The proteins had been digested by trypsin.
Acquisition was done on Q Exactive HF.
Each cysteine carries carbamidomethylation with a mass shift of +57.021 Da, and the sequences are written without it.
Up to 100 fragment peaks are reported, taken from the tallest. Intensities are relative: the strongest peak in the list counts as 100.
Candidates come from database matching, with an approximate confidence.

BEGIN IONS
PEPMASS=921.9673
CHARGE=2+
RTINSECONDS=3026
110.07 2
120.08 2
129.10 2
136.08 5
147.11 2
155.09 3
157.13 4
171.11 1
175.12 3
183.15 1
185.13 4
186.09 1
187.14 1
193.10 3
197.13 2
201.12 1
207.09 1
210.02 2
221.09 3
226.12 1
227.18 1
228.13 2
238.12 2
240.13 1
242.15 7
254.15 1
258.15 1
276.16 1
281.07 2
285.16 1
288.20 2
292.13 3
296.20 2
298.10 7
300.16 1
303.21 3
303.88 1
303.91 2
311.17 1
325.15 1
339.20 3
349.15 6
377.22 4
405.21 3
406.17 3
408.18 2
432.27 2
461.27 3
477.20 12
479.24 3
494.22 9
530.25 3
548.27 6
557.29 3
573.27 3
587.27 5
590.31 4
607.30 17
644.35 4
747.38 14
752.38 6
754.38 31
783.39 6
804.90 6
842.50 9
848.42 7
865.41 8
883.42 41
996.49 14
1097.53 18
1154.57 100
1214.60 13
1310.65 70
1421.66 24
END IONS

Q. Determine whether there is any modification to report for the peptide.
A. Yep: dioxidation on W14.

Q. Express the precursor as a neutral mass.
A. From (m/z − 1.00728) × 2 we get 1841.920 Da.

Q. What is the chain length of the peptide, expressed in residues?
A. Residues: 16.

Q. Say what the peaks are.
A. 120.08: immonium F, 129.10: y1-18, 136.08: immonium Y, 147.11: y1, 157.13: a2, 171.11: int IG, 185.13: b2, 186.09: int QG, 193.10: int GY-28, 221.09: int GY, 242.15: b3, 258.15: y2-18, 276.16: y2, 285.16: int QGV, 292.13: int YQ, 349.15: int GYQ, 377.22: a4, 405.21: b4, 406.17: int GYQG, 477.20: y3-17, 494.22: y3, 573.27: b6-17, 607.30: y4, 754.38: y5, 865.41: y6-18, 883.42: y6, 996.49: y7, 1097.53: y8, 1154.57: y9, 1310.65: y11

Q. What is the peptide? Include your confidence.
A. AIGYQGVGTIEFLW[+31.9898]EK [0.90]

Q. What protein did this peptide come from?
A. Biotin carboxylase (PPAR00522_LOCUS12095, A0A7S0YER7, Polytomella parva), residues 305 to 320.

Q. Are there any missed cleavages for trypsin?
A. Missed cleavages: none.